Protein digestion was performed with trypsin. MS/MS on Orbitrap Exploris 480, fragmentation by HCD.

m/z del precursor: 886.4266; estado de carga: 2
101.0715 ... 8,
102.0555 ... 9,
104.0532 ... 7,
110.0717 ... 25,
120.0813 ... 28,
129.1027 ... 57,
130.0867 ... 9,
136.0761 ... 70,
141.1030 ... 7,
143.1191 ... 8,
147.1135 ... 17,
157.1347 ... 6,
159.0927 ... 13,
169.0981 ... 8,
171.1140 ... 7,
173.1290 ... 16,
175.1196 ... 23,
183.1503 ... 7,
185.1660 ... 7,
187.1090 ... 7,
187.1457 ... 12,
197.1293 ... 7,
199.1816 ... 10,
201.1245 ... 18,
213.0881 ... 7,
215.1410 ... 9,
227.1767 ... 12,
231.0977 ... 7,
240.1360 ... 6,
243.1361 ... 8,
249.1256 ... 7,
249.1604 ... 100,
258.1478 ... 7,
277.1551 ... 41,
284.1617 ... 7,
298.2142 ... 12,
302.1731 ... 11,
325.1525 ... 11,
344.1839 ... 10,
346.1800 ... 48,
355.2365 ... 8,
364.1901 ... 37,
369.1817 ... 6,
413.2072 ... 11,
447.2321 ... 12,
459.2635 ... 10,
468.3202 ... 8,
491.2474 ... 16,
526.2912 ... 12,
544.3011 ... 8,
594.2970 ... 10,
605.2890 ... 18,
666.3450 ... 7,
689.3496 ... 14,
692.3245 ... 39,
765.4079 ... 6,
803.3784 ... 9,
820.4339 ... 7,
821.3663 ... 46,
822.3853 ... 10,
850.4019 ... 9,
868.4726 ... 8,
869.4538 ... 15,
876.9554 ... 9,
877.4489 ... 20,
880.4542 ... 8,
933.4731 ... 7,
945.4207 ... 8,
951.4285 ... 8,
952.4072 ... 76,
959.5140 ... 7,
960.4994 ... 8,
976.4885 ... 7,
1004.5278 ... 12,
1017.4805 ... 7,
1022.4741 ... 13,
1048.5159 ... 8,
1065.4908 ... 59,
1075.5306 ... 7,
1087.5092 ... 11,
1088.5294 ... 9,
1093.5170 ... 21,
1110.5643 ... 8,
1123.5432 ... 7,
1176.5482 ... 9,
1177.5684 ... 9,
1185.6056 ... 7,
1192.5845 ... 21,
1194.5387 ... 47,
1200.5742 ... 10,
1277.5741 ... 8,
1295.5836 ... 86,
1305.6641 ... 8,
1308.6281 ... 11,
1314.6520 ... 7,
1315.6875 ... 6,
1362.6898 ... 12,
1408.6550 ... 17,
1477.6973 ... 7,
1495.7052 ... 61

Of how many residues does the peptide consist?
Its length is 15 residues.

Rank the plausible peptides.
{"YISITELMESNSQEK": 0.99}

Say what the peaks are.
ion	m/z
a2	249.16
y11	1295.58
y8	952.41
imm(Y)	136.08
y13	1495.71
y9	1065.49
y1-H2O	129.10
b3-H2O	346.18
y10	1194.54
y7	821.37
b2	277.16
y6	692.32
b3	364.19
y5	605.29
int(IS)	201.12
y12	1408.66
y1	147.11
int(IS-CO)	173.13
y4	491.25
b6-H2O	689.35
int(IT-CO)	187.15
int(SIT)	302.17
b4-H2O	459.26
int(ITE)	344.18
y1-NH3	130.09
int(IT)	215.14
imm(E)	102.06
imm(Q)	101.07
int(EL)	243.14
y11-H2O	1277.57
int(IT-H2O)	197.13
y2-H2O	258.15
int(SIT-H2O)	284.16
y13-H2O	1477.70
imm(M)	104.05
int(TE-H2O)	213.09
int(TE)	231.10
b8-H2O	933.47
Probable co-eluting peptide: LIAIGIVAATGDETATEK, 2+, precursor 886.99. Ions: b2 227.18, b3 298.21, b5 468.32, y9 951.43, y10 1022.47, y13 1305.66